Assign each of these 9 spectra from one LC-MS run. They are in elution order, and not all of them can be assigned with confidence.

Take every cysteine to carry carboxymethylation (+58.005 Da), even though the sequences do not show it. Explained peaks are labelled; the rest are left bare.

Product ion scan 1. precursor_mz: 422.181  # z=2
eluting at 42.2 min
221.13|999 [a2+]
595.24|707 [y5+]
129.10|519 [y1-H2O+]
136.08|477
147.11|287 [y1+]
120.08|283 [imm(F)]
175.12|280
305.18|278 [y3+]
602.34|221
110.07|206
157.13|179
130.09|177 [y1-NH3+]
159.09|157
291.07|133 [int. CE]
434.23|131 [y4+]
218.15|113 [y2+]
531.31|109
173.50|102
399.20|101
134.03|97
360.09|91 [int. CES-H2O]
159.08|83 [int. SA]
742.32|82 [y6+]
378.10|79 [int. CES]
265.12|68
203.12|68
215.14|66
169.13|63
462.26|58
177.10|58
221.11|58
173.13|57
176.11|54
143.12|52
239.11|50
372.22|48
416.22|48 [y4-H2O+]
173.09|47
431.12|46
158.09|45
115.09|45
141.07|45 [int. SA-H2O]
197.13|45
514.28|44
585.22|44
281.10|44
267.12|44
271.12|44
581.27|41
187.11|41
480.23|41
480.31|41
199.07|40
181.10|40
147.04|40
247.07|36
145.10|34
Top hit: TFCESAK - high
Modifications: only the fixed ones; Elemental formula: C35H54N8O14S; Bonds covered: 6 of 6; Residues whose order the peaks leave open: none

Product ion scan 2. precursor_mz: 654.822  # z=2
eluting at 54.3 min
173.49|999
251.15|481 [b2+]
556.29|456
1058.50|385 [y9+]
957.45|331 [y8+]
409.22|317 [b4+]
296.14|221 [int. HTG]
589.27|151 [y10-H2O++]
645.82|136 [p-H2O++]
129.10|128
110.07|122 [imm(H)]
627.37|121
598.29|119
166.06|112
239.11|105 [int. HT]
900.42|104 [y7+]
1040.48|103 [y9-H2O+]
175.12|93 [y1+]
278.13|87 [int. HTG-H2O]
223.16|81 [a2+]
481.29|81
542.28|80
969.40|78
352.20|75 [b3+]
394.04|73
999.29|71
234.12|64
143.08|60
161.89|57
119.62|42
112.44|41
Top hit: LHTGPLPEQCR - fairly high
Modifications: only the fixed ones; Elemental formula: C55H89N17O18S; Bonds covered: 4 of 10; Residues whose order the peaks leave open: L1-H2, P5-C10

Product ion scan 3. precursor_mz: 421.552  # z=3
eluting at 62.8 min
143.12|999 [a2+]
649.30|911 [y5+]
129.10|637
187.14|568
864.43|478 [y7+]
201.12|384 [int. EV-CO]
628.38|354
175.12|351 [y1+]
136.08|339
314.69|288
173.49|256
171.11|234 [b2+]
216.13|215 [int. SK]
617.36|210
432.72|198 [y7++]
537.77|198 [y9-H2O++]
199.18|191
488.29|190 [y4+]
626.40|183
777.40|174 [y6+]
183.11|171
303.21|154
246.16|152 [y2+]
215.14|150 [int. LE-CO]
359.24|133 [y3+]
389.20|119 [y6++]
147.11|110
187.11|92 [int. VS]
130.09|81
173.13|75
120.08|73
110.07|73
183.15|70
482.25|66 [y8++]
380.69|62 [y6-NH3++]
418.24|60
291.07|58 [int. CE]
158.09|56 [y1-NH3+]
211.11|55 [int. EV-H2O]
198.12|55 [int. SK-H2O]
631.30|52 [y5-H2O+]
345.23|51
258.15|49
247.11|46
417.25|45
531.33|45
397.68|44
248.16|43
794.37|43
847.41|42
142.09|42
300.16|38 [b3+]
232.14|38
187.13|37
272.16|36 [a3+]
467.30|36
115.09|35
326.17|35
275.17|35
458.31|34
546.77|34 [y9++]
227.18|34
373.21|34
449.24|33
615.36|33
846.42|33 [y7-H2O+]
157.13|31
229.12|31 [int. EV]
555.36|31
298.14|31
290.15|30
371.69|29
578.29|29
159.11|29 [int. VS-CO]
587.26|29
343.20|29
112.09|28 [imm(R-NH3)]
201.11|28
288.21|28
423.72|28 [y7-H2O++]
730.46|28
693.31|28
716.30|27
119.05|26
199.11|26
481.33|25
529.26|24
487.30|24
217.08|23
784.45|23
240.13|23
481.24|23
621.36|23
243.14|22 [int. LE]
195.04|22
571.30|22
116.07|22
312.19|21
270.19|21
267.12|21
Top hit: GLEVSKCEIAR - high
Modifications: only the fixed ones; Elemental formula: C52H91N15O19S; Bonds covered: 9 of 10; Residues whose order the peaks leave open: G1-L2

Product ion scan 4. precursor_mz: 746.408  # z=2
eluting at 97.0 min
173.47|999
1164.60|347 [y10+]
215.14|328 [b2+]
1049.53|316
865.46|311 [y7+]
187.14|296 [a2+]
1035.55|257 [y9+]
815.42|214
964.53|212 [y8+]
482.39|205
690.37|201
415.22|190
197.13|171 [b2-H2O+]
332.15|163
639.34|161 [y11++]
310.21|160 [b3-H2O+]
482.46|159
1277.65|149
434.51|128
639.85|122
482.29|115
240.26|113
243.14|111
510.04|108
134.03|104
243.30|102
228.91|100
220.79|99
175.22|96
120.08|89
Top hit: ITLEAVLNTTCKK - fairly high
Modifications: only the fixed ones; Elemental formula: C64H114N16O22S; Bonds covered: 5 of 12; Residues whose order the peaks leave open: I1-T2, L7-K13

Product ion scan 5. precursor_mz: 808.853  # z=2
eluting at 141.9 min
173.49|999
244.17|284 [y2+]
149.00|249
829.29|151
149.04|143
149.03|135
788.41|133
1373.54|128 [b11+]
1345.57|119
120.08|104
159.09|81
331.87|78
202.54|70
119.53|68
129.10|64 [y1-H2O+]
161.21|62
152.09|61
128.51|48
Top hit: GICTYPYICQDPK - low

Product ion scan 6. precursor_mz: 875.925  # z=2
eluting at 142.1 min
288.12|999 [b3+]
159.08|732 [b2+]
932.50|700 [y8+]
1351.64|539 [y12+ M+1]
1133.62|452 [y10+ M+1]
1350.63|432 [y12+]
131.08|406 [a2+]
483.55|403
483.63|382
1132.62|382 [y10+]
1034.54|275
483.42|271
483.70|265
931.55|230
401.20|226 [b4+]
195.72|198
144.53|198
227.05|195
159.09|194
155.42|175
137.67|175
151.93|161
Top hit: SAELGCTVDEVESLIK - fairly high
Modifications: only the fixed ones; Elemental formula: C73H123N17O30S; Bonds covered: 5 of 15; Residues whose order the peaks leave open: S1-A2, G5-C6, T7-V8, D9-K16

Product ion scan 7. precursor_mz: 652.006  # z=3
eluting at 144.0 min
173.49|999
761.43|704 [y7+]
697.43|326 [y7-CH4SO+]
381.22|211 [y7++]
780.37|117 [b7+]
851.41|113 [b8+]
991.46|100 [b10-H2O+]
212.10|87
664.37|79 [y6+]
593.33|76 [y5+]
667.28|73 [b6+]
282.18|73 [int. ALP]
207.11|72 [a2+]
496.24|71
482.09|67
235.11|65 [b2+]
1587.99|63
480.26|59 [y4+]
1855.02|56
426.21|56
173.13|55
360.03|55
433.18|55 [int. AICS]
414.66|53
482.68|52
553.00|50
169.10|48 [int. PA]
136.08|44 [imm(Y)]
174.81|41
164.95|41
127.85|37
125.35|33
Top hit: YAICSALAASALPALVM[Oxidation]SK - fairly high
Modifications: oxidation on M17; Elemental formula: C86H144N20O27S2; Bonds covered: 8 of 18; Residues whose order the peaks leave open: Y1-A2, I3-A6, A9-L12, V16-K19

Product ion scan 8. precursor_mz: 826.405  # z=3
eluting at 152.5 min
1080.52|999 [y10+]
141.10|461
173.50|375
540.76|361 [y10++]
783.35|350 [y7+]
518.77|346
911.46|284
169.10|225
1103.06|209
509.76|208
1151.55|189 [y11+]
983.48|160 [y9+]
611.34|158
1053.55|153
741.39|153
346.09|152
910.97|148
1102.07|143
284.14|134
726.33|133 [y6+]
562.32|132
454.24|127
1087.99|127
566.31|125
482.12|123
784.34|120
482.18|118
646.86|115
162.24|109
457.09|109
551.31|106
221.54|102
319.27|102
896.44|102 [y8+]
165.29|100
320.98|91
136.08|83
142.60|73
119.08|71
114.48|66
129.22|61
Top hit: [Acetyl]-APPWVPAM[Oxidation]GFTLAPSLGCFVGSR - fairly high
Modifications: acetylation on the N-terminus and oxidation on M8; Elemental formula: C114H169N27O31S2; Bonds covered: 6 of 22; Residues whose order the peaks leave open: A1-L12, C18-R23

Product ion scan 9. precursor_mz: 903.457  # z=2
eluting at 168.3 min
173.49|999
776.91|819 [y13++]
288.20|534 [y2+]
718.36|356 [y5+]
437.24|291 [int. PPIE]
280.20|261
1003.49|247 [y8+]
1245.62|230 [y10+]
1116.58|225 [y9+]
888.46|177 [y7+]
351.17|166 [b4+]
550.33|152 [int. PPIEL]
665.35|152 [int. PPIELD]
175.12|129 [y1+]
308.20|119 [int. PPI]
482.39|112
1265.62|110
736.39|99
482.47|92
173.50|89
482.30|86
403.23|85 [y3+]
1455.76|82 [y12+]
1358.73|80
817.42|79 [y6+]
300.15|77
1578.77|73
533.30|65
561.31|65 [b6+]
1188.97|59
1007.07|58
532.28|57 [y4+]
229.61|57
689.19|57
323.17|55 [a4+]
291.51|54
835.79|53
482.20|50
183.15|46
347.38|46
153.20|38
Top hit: [Gln->pyro-Glu]-QAAPPIELDAVWEDIR - high
Modifications: cyclisation to pyroglutamate on the N-terminus; Elemental formula: C82H124N20O26; Bonds covered: 12 of 15; Residues whose order the peaks leave open: Q1-A3, P5-I6

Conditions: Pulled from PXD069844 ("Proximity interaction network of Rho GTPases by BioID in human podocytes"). Origin (species): Homo sapiens. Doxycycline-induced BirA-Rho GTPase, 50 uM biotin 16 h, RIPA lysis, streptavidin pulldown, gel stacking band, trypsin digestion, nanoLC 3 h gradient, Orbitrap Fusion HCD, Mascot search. Sample details: material: immortalized podocytes, streptavidin pulldown; treatment: BioID bait Rac1; genotype: wild type. The digestion used trypsin. Mass spectrometer used: Orbitrap Fusion.